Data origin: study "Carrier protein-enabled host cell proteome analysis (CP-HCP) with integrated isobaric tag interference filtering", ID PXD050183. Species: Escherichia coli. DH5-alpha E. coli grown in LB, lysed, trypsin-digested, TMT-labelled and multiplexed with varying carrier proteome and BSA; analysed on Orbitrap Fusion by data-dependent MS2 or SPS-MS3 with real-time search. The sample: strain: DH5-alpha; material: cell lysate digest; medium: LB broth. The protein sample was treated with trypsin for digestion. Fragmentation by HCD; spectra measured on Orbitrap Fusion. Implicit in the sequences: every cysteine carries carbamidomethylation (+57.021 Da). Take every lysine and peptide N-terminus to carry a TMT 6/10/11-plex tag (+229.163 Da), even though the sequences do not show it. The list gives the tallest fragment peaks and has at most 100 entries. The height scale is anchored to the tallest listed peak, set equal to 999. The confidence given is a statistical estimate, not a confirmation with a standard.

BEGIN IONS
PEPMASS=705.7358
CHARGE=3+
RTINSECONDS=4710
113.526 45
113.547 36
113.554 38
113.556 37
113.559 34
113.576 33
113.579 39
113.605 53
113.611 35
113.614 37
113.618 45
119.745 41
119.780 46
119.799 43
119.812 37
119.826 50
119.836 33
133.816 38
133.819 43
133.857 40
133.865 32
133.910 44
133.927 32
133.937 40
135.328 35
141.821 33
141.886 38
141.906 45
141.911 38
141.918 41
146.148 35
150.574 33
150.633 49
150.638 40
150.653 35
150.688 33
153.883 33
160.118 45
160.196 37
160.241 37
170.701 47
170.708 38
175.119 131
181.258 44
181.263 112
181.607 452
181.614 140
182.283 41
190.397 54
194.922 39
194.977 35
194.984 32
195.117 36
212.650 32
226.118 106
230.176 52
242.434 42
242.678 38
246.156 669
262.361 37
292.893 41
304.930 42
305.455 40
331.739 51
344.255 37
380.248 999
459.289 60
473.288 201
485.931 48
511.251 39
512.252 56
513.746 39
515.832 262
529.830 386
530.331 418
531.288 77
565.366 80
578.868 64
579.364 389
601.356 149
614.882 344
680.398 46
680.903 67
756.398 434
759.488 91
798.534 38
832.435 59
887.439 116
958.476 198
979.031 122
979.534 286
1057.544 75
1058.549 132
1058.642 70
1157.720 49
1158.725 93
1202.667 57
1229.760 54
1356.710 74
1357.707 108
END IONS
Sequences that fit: {"KGDWLVAMPQGLDAR": "99%"}
Chemical formula: C89[13C]8H157N23[15N]2O25S
Cleavages seen: 9 of 14
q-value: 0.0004
From protein: Probable acrylyl-CoA reductase AcuI (acuI, P26646)
Location: 105-119
Organism: Escherichia coli
Specificity: one end was not made by the enzyme
Order taken from the database: K1-D3, P9-Q10, G11-D13
Assignments: y1 175.119, internal PQ 226.118, y2 246.156, b3^2 380.248, b4^2 473.288, internal PQGLD 511.251, b5^2 529.830, b5^2 iso1 530.331, y5 531.288, b6^2 579.364, b7^2 614.882, b8^2 680.398, b8^2 iso1 680.903, y7 756.398, b3 759.488, y8 887.439, y9 958.476, y10 1057.544, b5 1058.642, b6 1157.720, y12 1356.710, y12 iso1 1357.707